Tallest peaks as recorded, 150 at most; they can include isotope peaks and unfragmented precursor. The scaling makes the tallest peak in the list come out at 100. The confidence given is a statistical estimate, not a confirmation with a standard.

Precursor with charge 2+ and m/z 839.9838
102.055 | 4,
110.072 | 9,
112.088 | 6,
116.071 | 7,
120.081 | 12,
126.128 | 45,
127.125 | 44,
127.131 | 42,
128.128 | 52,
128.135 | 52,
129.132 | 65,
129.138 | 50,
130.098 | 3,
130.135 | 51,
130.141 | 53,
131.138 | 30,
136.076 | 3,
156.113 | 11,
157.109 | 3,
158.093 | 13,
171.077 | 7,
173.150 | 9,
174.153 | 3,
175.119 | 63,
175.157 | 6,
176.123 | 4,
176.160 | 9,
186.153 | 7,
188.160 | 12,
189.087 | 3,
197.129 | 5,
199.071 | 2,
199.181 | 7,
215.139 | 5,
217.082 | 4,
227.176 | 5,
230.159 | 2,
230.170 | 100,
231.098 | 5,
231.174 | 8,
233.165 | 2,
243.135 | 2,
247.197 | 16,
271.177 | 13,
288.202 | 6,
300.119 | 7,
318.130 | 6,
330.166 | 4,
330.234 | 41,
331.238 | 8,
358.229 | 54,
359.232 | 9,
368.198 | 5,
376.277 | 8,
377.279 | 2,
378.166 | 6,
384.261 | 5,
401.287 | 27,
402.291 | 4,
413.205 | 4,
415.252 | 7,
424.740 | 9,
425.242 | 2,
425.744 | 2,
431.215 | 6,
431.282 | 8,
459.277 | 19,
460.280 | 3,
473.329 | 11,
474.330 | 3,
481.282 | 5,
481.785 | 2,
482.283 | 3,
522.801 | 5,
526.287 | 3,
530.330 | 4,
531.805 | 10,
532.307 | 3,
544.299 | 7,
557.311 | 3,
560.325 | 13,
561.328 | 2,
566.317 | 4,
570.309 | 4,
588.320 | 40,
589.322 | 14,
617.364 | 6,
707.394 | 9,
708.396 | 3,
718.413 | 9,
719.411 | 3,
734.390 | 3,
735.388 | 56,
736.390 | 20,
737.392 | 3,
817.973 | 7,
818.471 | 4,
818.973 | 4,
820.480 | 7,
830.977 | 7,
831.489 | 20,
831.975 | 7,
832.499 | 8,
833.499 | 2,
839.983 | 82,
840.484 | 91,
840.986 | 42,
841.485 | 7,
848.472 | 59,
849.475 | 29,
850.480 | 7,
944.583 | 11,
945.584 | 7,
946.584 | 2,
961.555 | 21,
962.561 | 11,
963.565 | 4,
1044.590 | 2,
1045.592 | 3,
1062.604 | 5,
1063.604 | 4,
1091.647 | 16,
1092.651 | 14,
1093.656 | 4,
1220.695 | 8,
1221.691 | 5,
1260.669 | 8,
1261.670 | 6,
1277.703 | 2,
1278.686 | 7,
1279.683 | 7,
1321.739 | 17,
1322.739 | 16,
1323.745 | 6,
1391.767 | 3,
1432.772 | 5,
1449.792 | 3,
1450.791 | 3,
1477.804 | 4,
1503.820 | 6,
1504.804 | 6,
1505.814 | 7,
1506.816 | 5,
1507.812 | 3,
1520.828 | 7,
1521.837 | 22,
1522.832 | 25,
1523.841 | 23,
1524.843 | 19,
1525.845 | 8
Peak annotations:
- 175.12: y1 +R
- 288.20: y2 +L
- 401.29: y3 +I
- 530.33: y4 +E
- 617.36: y5 +S
- 718.41: y6 +T
- 831.49: y7 +I
- 944.58: y8 +I
- 1091.65: y9 +F
- 1220.70: y10 +E
- 1321.74: y11 +T
- 358.23: b1 +[+229.1629]-Q
- 459.28: b2 +T
- 588.32: b3 +E
- 735.39: b4 +F
- 848.47: b5 +I
- 961.56: b6 +I
- 1062.60: b7 +T
- 1278.69: b9 +SE
- 1391.77: b10 +I
- 157.11: y1-18
- 158.09: y1-17
- 271.18: y2-17
- 384.26: y3-17
- 570.31: b3-18
- 1044.59: b7-18
- 1260.67: b9-18
- 330.23: a1
- 431.28: a2
- 560.33: a3
- 707.39: a4
- 820.48: a5
- 830.98: precursor-18^2
- 839.98: precursor^2
- 171.08: internal-TS-18
- 189.09: internal-TS
- 197.13: internal-IT-18
- 199.07: internal-SE-18
- 199.18: internal-II-28
- 215.14: internal-IT
- 217.08: internal-SE
- 227.18: internal-II
- 231.10: internal-TE
- 243.14: internal-EI
- 300.12: internal-TSE-18
- 318.13: internal-TSE
- 330.17: internal-SEI
- 378.17: internal-TEF
- 431.22: internal-ITSE
- 102.06: imm E
- 112.09: imm R-17
- 120.08: imm F
- 230.17: intact tag
- 126.13: tag reporter
- 127.13: tag reporter
- 127.13: tag reporter
- 128.13: tag reporter
- 128.14: tag reporter
- 129.13: tag reporter
- 129.14: tag reporter
- 130.14: tag reporter
- 130.14: tag reporter
- 131.14: tag reporter
- 176.12: y1+i
- 231.17: intact tag+i
- 331.24: a1+i
- 359.23: b1+i
- 402.29: y3+i
- 460.28: b2+i
- 561.33: a3+i
- 589.32: b3+i
- 708.40: a4+i
- 719.41: y6+i
- 736.39: b4+i
- 737.39: b4+2i
- 832.50: y7+i
- 833.50: y7+2i
- 840.48: precursor^2+i
- 840.99: precursor^2+2i
- 841.49: precursor^2+3i
- 849.48: b5+i
- 850.48: b5+2i
- 945.58: y8+i
- 946.58: y8+2i
- 962.56: b6+i
- 963.57: b6+2i
- 1063.60: b7+i
- 1092.65: y9+i
- 1093.66: y9+2i
- 1221.69: y10+i
- 1261.67: b9-18+i
- 1279.68: b9+i
- 1322.74: y11+i
- 1323.75: y11+2i
Ranked matches:
* [+229.1629]-QTEFIITSEILR (0.99)
Mods: a TMT 6/10/11-plex tag on the N-terminus
Calculated mass: 1677.9504 Da
Precursor error: +1.6 ppm
Share of listed intensity explained: 82%
Source protein: Tuberin (Tsc2, Q61037)
Protein positions: 35-46
Protein's organism: Mus musculus
Observed mass: 1677.953 Da
Order not fixed by the main ion series: none

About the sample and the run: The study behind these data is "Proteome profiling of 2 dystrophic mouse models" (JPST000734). The biological material was derived from Mus musculus. Digested with trypsin. Setup: Q Exactive, HCD.